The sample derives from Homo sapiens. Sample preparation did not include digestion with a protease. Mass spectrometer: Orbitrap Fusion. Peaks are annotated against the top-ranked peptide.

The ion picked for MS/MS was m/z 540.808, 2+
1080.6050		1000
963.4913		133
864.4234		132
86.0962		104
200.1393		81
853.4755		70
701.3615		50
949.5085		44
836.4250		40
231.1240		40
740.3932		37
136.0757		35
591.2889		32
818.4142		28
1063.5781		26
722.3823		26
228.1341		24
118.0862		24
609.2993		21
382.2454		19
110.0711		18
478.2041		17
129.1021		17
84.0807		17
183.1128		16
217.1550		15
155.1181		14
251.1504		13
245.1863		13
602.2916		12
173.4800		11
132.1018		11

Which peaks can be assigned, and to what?
132.1018 (y1 +L) | 245.1863 (y2 +L) | 382.2454 (y3 +H) | 740.3932 (y6 +DDK) | 853.4755 (y7 +L) | 228.1341 (b2 +NL) | 836.4250 (b7) | 949.5085 (b8 +L) | 722.3823 (y6-H2O) | 818.4142 (b7-H2O) | 200.1393 (a2) | 1080.6050 (precursor) | 84.0807 (imm. K-NH3) | 86.0962 (imm. L/I) | 110.0711 (imm. H)

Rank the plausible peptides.
  NLLDDKHLL - 0.99

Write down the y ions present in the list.
y1, y2, y3, y6 and y7.